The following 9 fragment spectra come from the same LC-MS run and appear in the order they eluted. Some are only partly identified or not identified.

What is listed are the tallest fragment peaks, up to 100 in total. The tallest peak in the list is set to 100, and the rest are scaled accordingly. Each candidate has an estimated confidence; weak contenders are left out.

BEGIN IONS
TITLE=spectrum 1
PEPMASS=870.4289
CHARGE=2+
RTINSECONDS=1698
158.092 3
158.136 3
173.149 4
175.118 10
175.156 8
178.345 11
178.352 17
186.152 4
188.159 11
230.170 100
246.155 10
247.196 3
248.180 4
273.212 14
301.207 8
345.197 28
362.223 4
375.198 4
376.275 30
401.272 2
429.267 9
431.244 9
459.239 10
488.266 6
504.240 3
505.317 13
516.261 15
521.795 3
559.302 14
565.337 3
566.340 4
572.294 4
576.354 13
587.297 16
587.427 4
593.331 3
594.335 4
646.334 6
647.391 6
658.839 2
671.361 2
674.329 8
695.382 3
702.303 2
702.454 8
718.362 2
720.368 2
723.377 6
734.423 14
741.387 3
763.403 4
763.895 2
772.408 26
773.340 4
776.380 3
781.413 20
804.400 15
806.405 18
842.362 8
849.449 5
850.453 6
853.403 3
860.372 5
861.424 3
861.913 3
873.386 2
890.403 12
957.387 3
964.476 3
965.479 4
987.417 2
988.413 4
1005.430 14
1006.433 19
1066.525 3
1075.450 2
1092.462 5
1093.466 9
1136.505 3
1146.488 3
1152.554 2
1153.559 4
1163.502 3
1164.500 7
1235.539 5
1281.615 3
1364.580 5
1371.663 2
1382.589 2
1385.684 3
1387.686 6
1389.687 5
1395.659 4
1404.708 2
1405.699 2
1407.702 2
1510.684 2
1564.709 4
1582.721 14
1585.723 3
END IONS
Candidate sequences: {"[TMT6plex]-DNGASTDDSAAEK[TMT6plex] via the M+1 peak": 0.99}
Formula: C64[13C]8H117N17[15N]2O30
Bond coverage: 12 of 12
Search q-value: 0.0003
Precursor neutral mass: 1738.843 Da (M+1 peak)
Stretches of unproven order: none
Fragment assignments: 376.275 = y1; 505.317 = y2; 576.354 = y3; 647.391 = y4; 734.423 = y5; 849.449 = y6; 964.476 = y7; 1152.554 = y9; 345.197 = b1; 459.239 = b2; 516.261 = b3; 587.297 = b4; 674.329 = b5; 890.403 = b7; 1005.430 = b8; 1092.462 = b9; 1163.502 = b10; 987.417 = b8-18; 431.244 = a2; 488.266 = a3; 559.302 = a4; 646.334 = a5; 230.170 = cleaved tag; 850.453 = y6+i; 965.479 = y7+i; 988.413 = b8-18+i; 1006.433 = b8+i; 1093.466 = b9+i; 1153.559 = y9+i; 1164.500 = b10+i

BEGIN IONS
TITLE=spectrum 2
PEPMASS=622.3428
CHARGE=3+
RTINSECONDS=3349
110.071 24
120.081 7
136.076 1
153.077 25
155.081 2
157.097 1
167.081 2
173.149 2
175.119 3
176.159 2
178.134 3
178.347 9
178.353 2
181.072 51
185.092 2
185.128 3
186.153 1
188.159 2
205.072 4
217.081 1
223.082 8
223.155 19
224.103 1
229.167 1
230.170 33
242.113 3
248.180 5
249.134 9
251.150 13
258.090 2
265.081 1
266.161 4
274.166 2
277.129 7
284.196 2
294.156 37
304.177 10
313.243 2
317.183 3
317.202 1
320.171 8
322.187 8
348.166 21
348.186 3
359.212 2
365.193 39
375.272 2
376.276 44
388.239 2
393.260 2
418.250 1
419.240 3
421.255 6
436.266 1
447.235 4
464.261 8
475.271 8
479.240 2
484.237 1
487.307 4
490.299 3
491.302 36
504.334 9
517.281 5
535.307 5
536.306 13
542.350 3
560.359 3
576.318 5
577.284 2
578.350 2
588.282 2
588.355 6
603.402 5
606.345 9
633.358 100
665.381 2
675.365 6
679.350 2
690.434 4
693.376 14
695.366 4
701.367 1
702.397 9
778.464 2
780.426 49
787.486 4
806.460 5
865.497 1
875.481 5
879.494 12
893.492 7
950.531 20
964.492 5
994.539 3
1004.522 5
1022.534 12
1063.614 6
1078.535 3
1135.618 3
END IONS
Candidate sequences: {"[TMT6plex]-STGINFDNPSVQK[TMT6plex]": 0.90}
Formula: C76[13C]8H135N19[15N]2O26
Precursor error: -1.6 ppm
Bond coverage: 11 of 12
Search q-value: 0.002
Precursor neutral mass: 1864.007 Da
Stretches of unproven order: F6-D7
Fragment assignments: 376.276 = y1; 504.334 = y2; 603.402 = y3; 690.434 = y4; 787.486 = y5; 317.202 = b1; 418.250 = b2; 475.271 = b3; 588.355 = b4; 702.397 = b5; 964.492 = b7; 1078.535 = b8; 487.307 = y2-17; 560.359 = a4; 120.081 = imm. F; 230.170 = cleaved tag

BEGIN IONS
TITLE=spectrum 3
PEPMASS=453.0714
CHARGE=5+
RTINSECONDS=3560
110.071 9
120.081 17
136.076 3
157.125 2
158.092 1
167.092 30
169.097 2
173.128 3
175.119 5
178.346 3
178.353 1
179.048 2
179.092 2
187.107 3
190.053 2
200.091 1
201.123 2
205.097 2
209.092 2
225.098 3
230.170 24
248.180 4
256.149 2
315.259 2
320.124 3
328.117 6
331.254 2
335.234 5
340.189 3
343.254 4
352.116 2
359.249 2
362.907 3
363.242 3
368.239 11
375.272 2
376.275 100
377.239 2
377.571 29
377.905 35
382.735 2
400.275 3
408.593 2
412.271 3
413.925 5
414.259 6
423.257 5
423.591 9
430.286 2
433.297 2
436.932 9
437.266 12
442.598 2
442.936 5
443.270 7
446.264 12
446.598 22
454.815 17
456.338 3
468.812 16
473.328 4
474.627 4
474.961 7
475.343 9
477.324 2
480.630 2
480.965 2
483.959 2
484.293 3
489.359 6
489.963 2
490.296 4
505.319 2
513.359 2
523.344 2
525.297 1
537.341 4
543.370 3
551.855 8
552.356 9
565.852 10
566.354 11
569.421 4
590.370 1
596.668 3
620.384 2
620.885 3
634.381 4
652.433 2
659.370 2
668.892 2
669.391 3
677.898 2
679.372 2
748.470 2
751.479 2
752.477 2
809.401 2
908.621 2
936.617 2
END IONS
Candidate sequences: {"[TMT6plex]-LGLRPGIH[Carbamidomethyl]HSLFGDVK[TMT6plex]": 0.45, "[TMT6plex]-LGLRPGIHH[Carbamidomethyl]SLFGDVK[TMT6plex]": 0.30}
Precursor neutral mass: 2260.321 Da
Fragment assignments (top candidate): 376.275 = y1; 475.343 = y2; 590.370 = y3; 343.254 = b1; 400.275 = b2; 513.359 = b3; 335.234 = b4^2; 412.271 = b6^2; 936.617 = b7; 468.812 = b7^2; 565.852 = b8^2; 377.571 = b8^3; 634.381 = b9^2; 423.257 = b9^3; 677.898 = b10^2; 489.963 = b11^3; 359.249 = y1-17; 652.433 = b4-17; 668.892 = b10-18^2; 669.391 = b10-17^2; 315.259 = a1; 908.621 = a7; 320.124 = internal-FGD; 110.071 = imm. H; 120.081 = imm. F; 230.170 = cleaved tag; 377.905 = b8^3+i; 566.354 = b8^2+i

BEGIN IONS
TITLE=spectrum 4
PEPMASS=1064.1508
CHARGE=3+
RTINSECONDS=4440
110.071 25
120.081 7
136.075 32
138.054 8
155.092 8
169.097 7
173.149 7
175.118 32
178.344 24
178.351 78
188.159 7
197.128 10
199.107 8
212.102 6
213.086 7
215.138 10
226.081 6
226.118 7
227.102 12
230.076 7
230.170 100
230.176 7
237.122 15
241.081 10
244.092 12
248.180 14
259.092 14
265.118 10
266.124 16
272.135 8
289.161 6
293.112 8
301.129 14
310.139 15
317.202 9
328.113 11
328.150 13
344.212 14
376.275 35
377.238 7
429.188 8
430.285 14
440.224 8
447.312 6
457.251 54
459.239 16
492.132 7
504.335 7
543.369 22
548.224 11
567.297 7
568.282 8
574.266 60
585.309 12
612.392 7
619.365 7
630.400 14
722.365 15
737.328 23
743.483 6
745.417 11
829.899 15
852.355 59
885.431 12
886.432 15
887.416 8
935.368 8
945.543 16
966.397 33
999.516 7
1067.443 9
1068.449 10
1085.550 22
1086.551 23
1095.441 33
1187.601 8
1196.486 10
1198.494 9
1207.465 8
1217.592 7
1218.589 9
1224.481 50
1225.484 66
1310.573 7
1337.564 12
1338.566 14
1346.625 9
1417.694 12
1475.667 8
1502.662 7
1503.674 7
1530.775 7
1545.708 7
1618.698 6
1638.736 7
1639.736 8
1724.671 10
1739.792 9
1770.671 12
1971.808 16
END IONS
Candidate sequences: {"[TMT6plex]-NDDYDNEEILTYEEMSLYHQPANR via the M+2 peak": 0.99}
Formula: C134[13C]4H203N34[15N]O50S
Bond coverage: 16 of 23
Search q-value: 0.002
Precursor neutral mass: 3189.431 Da (M+2 peak)
Stretches of unproven order: L10-M15, S16-L17, P21-A22
Fragment assignments: 175.118 = y1; 289.161 = y2; 457.251 = y4; 585.309 = y5; 722.365 = y6; 885.431 = y7; 1085.550 = y9; 344.212 = b1; 459.239 = b2; 574.266 = b3; 737.328 = b4; 852.355 = b5; 966.397 = b6; 1095.441 = b7; 1224.481 = b8; 1337.564 = b9; 272.135 = y2-17; 440.224 = y4-17; 568.282 = y5-17; 1207.465 = b8-17; 1067.443 = a7; 1196.486 = a8; 429.188 = internal-YHQ; 110.071 = imm. H; 136.075 = imm. Y; 230.170 = cleaved tag; 886.432 = y7+i; 1068.449 = a7+i; 1086.551 = y9+i; 1225.484 = b8+i; 1338.566 = b9+i

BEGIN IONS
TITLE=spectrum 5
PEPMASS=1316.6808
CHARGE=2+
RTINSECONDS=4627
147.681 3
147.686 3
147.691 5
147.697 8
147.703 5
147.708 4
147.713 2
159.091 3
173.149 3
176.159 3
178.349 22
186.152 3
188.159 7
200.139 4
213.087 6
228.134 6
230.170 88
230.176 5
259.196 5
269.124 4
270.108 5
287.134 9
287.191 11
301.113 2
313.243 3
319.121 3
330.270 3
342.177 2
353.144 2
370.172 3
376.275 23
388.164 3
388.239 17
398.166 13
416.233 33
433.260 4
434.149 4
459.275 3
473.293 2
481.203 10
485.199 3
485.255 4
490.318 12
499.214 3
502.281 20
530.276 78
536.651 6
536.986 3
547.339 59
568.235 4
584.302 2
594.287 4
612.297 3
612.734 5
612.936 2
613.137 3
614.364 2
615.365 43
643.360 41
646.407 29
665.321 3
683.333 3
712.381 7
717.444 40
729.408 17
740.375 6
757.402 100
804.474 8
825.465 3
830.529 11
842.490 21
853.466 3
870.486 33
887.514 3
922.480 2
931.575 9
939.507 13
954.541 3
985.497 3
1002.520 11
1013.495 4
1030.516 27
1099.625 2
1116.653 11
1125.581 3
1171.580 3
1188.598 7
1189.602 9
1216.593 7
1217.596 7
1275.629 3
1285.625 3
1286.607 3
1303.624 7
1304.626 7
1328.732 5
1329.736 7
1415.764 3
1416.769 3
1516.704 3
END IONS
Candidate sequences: {"[TMT6plex]-GENINIC[Carbamidomethyl]WSPDGQTIAVGNK[TMT6plex] via the M+1 peak": 0.99}
Formula: C108[13C]8H185N29[15N]2O36S
Bond coverage: 17 of 19
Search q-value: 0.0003
Precursor neutral mass: 2631.347 Da (M+1 peak)
Stretches of unproven order: P10-D11, G12-Q13
Fragment assignments: 376.275 = y1; 490.318 = y2; 547.339 = y3; 646.407 = y4; 717.444 = y5; 830.529 = y6; 931.575 = y7; 1116.653 = y9; 1328.732 = y11; 1415.764 = y12; 287.191 = b1; 416.233 = b2; 530.276 = b3; 643.360 = b4; 757.402 = b5; 870.486 = b6; 1030.516 = b7; 1216.593 = b8; 1303.624 = b9; 473.293 = y2-17; 1099.625 = y9-17; 740.375 = b5-17; 853.466 = b6-17; 1013.495 = b7-17; 1285.625 = b9-18; 1286.607 = b9-17; 259.196 = a1; 388.239 = a2; 502.281 = a3; 615.365 = a4; 729.408 = a5; 842.490 = a6; 1002.520 = a7; 1188.598 = a8; 1275.629 = a9; 200.139 = internal-NI-28; 213.087 = internal-PD; 228.134 = internal-NI; 269.124 = internal-GQT-18; 270.108 = internal-PDG; 287.134 = internal-GQT; 301.113 = internal-DGQ; 342.177 = internal-NIN; 388.164 = internal-NIC[Carbamidomethyl]; 398.166 = internal-PDGQ; 434.149 = internal-C[Carbamidomethyl]WS; 499.214 = internal-PDGQT; 612.297 = internal-PDGQTI; 159.091 = imm. W; 230.170 = cleaved tag; 1189.602 = a8+i; 1217.596 = b8+i; 1304.626 = b9+i; 1329.736 = y11+i; 1416.769 = y12+i

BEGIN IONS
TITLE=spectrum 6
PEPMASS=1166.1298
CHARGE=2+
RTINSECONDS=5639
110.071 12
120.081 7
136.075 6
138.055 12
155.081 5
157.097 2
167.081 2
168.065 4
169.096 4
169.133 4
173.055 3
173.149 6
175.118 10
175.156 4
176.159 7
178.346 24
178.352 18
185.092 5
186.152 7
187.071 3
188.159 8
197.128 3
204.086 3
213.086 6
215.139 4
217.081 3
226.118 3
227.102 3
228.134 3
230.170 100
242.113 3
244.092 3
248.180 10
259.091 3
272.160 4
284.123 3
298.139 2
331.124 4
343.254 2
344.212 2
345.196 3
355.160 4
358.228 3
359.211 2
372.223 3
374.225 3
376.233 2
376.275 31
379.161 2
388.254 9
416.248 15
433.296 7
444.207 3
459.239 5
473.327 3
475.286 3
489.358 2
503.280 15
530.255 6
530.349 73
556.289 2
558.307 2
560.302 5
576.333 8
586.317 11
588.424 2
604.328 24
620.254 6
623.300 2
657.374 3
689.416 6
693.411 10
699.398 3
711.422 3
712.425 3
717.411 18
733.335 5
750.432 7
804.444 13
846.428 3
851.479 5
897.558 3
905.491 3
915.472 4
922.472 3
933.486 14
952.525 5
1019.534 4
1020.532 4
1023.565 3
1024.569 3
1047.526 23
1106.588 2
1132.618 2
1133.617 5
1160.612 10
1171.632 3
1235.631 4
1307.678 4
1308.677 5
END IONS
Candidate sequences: {"[TMT6plex]-WSTISENLFATTGYPGK[TMT6plex] via the M+1 peak": 0.99}
Formula: C102[13C]8H166N22[15N]2O31
Bond coverage: 16 of 16
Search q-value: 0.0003
Precursor neutral mass: 2330.245 Da (M+1 peak)
Stretches of unproven order: none
Fragment assignments: 376.275 = y1; 433.296 = y2; 530.349 = y3; 693.411 = y4; 750.432 = y5; 851.479 = y6; 952.525 = y7; 1023.565 = y8; 416.248 = b1; 503.280 = b2; 604.328 = b3; 717.411 = b4; 804.444 = b5; 933.486 = b6; 1047.526 = b7; 1160.612 = b8; 1307.678 = b9; 586.317 = b3-18; 915.472 = b6-18; 388.254 = a1; 475.286 = a2; 576.333 = a3; 689.416 = a4; 905.491 = a6; 1019.534 = a7; 1132.618 = a8; 155.081 = internal-PG; 197.128 = internal-TI-18; 215.139 = internal-TI; 217.081 = internal-SE; 228.134 = internal-NL; 244.092 = internal-EN; 331.124 = internal-SEN; 444.207 = internal-ISEN; 120.081 = imm. F; 136.075 = imm. Y; 230.170 = cleaved tag; 1020.532 = a7+i; 1024.569 = y8+i; 1133.617 = a8+i; 1308.677 = b9+i

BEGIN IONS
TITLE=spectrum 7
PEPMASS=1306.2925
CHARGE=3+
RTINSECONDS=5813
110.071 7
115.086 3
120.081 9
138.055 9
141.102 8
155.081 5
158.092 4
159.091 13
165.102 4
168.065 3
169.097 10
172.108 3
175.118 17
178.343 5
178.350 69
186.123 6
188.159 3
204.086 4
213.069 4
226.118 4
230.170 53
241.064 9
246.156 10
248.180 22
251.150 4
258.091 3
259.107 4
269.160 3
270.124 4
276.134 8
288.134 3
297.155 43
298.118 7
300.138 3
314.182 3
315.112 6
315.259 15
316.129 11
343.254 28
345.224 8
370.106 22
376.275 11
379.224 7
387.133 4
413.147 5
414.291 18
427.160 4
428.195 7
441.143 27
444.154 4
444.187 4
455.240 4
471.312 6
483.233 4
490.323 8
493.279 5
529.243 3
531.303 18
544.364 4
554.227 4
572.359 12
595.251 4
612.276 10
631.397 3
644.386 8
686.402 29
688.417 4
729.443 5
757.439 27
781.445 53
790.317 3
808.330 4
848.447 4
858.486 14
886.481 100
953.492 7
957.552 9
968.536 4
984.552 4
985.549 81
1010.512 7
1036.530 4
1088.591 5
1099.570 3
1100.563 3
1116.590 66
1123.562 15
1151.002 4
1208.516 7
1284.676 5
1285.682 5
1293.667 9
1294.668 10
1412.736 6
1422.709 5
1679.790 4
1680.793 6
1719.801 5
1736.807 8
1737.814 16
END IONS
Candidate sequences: {"[TMT6plex]-IAGTNAEVMPAQWEFQIGPC[Carbamidomethyl]EGISM[Oxidation]GDHLWVAR via the M+1 peak": 0.65, "[TMT6plex]-IAGTNAEVMPAQWEFQ[Deamidated]IGPC[Carbamidomethyl]EGISM[Oxidation]GDHLWVAR": 0.20, "[TMT6plex]-IAGTNAEVMPAQW[Oxidation]EFQIGPC[Carbamidomethyl]EGISMGDHLWVAR via the M+1 peak": 0.05}
Precursor neutral mass: 3915.856 Da (M+1 peak)
Fragment assignments (top candidate): 175.118 = y1; 246.156 = y2; 345.224 = y3; 531.303 = y4; 644.386 = y5; 781.445 = y6; 953.492 = y8; 343.254 = b1; 414.291 = b2; 471.312 = b3; 572.359 = b4; 686.402 = b5; 757.439 = b6; 886.481 = b7; 985.549 = b8; 1116.590 = b9; 1284.676 = b11; 1412.736 = b12; 158.092 = y1-17; 314.182 = y5-17^2; 1036.530 = y9-64; 1123.562 = y10-64; 1293.667 = y12-64; 1422.709 = y13-64; 1679.790 = y15-64; 1736.807 = y16-64; 1099.570 = b9-17; 315.259 = a1; 544.364 = a4; 729.443 = a6; 858.486 = a7; 957.552 = a8; 1088.591 = a9; 141.102 = internal-PA-28; 155.081 = internal-GP; 169.097 = internal-PA; 251.150 = internal-HL; 258.091 = internal-PC[Carbamidomethyl]; 276.134 = internal-FQ; 288.134 = internal-WE-28; 297.155 = internal-PAQ; 298.118 = internal-WE-18; 300.138 = internal-MPA; 315.112 = internal-GPC[Carbamidomethyl]; 316.129 = internal-WE; 387.133 = internal-PC[Carbamidomethyl]E; 428.195 = internal-MPAQ; 444.154 = internal-GPC[Carbamidomethyl]E; 444.187 = internal-QWE; 483.233 = internal-PAQW; 612.276 = internal-PAQWE; 110.071 = imm. H; 120.081 = imm. F; 159.091 = imm. W; 230.170 = cleaved tag; 1285.682 = b11+i; 1294.668 = y12-64+i; 1680.793 = y15-64+i; 1737.814 = y16-64+i

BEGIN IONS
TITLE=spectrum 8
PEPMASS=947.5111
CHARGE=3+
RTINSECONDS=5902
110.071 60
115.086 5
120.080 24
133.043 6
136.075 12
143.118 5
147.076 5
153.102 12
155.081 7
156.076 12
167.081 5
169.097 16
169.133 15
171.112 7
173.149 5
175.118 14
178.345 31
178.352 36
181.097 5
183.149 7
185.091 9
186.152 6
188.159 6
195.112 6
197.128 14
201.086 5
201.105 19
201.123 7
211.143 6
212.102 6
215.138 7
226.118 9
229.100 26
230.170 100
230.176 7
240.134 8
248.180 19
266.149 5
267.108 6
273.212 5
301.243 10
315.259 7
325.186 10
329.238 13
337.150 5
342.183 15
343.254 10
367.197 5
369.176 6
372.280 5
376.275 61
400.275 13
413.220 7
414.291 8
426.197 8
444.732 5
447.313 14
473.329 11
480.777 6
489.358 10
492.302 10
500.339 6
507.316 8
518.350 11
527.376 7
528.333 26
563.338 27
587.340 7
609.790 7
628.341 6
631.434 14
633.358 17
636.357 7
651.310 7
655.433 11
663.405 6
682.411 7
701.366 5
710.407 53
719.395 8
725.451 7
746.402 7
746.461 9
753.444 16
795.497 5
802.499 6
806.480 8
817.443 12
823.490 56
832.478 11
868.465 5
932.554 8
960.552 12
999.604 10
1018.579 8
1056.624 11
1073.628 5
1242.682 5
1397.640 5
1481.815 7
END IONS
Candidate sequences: {"[TMT6plex]-VYAFLHIPVQSASDSVLM[Oxidation]EMK[TMT6plex] via the M+1 peak": 0.95}
Formula: C123[13C]8H209N27[15N]2O36S2
Bond coverage: 10 of 20
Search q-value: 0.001
Precursor neutral mass: 2839.511 Da (M+1 peak)
Stretches of unproven order: P8-M18
Fragment assignments: 376.275 = y1; 507.316 = y2; 636.357 = y3; 329.238 = b1; 492.302 = b2; 563.338 = b3; 710.407 = b4; 823.490 = b5; 960.552 = b6; 480.777 = b6^2; 1073.628 = b7; 719.395 = y4-64; 832.478 = y5-64; 1018.579 = y7-64; 301.243 = a1; 682.411 = a4; 795.497 = a5; 932.554 = a6; 325.186 = internal-PVQ; 110.071 = imm. H; 120.080 = imm. F; 136.075 = imm. Y; 230.170 = cleaved tag

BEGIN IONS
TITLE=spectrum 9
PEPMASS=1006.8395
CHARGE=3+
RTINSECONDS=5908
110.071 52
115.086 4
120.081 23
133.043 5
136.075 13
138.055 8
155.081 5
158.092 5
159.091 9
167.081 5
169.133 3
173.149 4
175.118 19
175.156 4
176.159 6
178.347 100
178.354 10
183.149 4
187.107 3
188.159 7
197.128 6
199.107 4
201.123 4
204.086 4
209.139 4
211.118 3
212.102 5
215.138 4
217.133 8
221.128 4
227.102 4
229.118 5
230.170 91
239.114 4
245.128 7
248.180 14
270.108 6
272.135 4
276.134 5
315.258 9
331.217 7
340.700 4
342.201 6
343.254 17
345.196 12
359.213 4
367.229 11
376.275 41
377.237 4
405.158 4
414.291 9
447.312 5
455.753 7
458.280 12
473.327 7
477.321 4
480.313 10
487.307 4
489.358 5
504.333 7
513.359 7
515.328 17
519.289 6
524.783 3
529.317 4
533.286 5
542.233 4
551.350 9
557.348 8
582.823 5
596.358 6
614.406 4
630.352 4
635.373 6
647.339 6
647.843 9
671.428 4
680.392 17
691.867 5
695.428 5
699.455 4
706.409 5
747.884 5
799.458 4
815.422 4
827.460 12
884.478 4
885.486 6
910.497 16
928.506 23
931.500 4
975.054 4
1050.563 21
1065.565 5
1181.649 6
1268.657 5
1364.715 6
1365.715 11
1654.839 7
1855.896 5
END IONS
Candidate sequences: {"[TMT6plex]-HLAEFTHVEAEC[Carbamidomethyl]PFLTFEDLLNR via the M+1 peak": 0.99}
Formula: C134[13C]4H206N33[15N]O40S
Bond coverage: 13 of 22
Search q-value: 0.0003
Precursor neutral mass: 3017.497 Da (M+1 peak)
Stretches of unproven order: E11-E18, L20-N22
Fragment assignments: 175.118 = y1; 515.328 = y4; 630.352 = y5; 367.229 = b1; 480.313 = b2; 551.350 = b3; 680.392 = b4; 340.700 = b4^2; 827.460 = b5; 928.506 = b6; 1065.565 = b7; 533.286 = b7^2; 582.823 = b8^2; 647.339 = b9^2; 1364.715 = b10; 158.092 = y1-17; 272.135 = y2-17; 910.497 = b6-18; 455.753 = b6-18^2; 342.201 = internal-DLL; 405.158 = internal-C[Carbamidomethyl]PF; 110.071 = imm. H; 120.081 = imm. F; 133.043 = imm. C(cam); 230.170 = cleaved tag; 647.843 = b9^2+i; 1365.715 = b10+i

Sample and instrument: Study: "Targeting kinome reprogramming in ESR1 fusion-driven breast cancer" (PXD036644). Species listed for the study: Homo sapiens and Mus musculus. The study profiles proteome, phosphoproteome and enriched kinome of estrogen receptor-positive breast cancer patient-derived xenograft tumors, including ESR1 fusion-driven models, to find kinase reprogramming that could be targeted. Tumors were compared in multiplexed TMT experiments with deep fractionation and by targeted kinobead assays. Recorded for this sample: material: patient-derived xenograft tumor; clinical group: ER-positive breast cancer; fraction: 04. Proteins were proteolysed with trypsin. Fragment spectra were generated by HCD and measured on LTQ Orbitrap.